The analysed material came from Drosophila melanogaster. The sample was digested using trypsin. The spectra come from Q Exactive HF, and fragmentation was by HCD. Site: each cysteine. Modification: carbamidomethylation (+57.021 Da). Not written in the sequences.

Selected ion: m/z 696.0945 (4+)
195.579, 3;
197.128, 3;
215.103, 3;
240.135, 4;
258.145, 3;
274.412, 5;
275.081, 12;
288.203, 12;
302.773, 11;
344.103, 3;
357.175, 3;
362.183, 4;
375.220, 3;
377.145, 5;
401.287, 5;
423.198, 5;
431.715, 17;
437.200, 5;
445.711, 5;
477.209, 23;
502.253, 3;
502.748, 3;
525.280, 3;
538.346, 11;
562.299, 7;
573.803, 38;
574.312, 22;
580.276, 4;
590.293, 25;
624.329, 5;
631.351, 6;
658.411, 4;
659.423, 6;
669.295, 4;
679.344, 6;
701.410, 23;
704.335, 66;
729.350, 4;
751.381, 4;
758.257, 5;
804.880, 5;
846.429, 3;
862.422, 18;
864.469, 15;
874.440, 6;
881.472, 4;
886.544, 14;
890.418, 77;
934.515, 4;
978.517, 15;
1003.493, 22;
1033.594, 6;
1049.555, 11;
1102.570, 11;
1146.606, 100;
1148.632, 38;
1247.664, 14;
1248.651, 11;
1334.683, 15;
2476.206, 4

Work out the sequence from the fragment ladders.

Converting the precursor at m/z 696.0945 (4+) to neutral mass gives 2780.349 Da.

y series (read from the C-terminus; start 19.018, water plus a proton):
y2 288.203: +269.185 = a gap (could be L/I + R, in either order)
y3 401.287: +113.084 = L/I
y4 538.346: +137.059 = H
y5 701.410: +163.064 = Y
y6 864.469: +163.059 = Y
y7 978.517: +114.048 = N
y8 1049.555: +71.038 = A
y9 1146.606: +97.051 = P
y10 1247.664: +101.058 = T
y11 1334.683: +87.019 = S
Gap from the last y ion to MH+: 1446.67 = a stretch of undetermined residues

b ions in order from the N-terminus, measured from a proton (1.007):
b ion 362.183: +361.176 = a stretch of undetermined residues
b ion 477.209: +115.026 = D
b ion 590.293: +113.084 = L/I
b ion 704.335: +114.042 = N
b ion 890.418: +186.083 = W
b ion 1003.493: +113.075 = L/I
b ion 1102.570: +99.077 = V

b 1102.570 plus y 1334.683 differs from the neutral mass plus two protons by 345.11 = a stretch of undetermined residues

These steps get as far as {361.176}DLNWLV{345.11}STPANYYHL{269.185}, leaving the gaps open. I and L are not distinguished.

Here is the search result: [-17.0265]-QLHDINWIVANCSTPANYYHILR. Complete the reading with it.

361.176 = [-17.0265]-QLH (calculated 361.175)
345.11 = ANC[+57.0215] (calculated 345.111)
269.185 = LR (calculated 269.185)
The peptide's calculated mass is 2780.349 Da.

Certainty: secure, 99%
Annotated peaks: 288.20 (y2 +LR) | 401.29 (y3 +I) | 538.35 (y4 +H) | 701.41 (y5 +Y) | 864.47 (y6 +Y) | 978.52 (y7 +N) | 1049.56 (y8 +A) | 525.28 (y8^2+) | 1146.61 (y9 +P) | 573.80 (y9^2+) | 1247.66 (y10 +T) | 624.33 (y10^2+) | 1334.68 (y11 +S) | 804.88 (y13^2+ +NC) | 362.18 (b3 +[-17.0265]-QLH) | 477.21 (b4 +D) | 590.29 (b5 +I) | 704.34 (b6 +N) | 890.42 (b7 +W) | 445.71 (b7^2+) | 1003.49 (b8 +I) | 502.25 (b8^2+) | 1102.57 (b9 +V) | 437.20 (b7-17^2+) | 197.13 (a2) | 562.30 (a5) | 862.42 (a7) | 275.08 (internal NC) | 357.18 (internal STPA)